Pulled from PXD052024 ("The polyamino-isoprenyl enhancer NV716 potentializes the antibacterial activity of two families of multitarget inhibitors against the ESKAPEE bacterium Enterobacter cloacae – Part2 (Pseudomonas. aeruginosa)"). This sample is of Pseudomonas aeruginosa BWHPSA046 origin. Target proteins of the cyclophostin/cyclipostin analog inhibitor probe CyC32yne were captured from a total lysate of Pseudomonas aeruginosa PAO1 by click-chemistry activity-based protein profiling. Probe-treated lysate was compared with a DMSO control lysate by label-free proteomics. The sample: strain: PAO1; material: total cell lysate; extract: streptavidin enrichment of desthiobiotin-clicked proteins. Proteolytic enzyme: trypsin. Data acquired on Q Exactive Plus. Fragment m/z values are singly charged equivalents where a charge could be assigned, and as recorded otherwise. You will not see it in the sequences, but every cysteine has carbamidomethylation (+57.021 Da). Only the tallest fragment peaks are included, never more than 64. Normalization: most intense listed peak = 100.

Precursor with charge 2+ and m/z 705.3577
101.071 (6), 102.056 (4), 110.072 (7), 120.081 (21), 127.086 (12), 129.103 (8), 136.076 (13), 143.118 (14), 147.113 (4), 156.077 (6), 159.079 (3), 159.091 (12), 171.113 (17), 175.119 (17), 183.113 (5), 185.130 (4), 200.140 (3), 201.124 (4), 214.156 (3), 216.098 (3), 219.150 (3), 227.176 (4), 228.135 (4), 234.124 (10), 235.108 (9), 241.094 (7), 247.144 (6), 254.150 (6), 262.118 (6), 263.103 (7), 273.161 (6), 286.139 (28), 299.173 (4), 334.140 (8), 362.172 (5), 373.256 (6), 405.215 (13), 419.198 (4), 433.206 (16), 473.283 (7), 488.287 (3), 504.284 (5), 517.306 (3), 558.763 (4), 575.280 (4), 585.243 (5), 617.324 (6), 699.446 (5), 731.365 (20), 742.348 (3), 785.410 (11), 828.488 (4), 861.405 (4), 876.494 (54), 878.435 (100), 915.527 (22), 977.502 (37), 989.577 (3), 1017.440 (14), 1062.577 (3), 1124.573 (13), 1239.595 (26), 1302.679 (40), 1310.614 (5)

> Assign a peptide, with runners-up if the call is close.
VADFVFNEDVVR 99%

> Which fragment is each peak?
102.056 [imm. E], 120.081 [imm. F], 143.118 [a2], 171.113 [b2], 175.119 [y1], 219.150 [internal FV-CO], 234.124 [internal FN-CO], 235.108 [internal DF-CO], 247.144 [internal FV], 262.118 [internal FN], 263.103 [internal DF], 286.139 [b3], 334.140 [internal ADF], 362.172 [internal DFV], 373.256 [y3], 405.215 [a4], 433.206 [b4], 488.287 [y4], 617.324 [y5], 731.365 [y6], 861.405 [y7-NH3], 878.435 [y7], 977.502 [y8], 1124.573 [y9], 1239.595 [y10]

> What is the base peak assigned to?
The peak at m/z 878.435 is the ion y7, which here means the last 7 residues (FNEDVVR), charge 1+.

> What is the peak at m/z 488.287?
m/z 488.287 corresponds to y4, i.e. the last 4 residues (DVVR), charge 1+.

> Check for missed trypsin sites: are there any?
No.

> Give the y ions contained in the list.
y1, y3, y4, y5, y6, y7, y8, y9 and y10.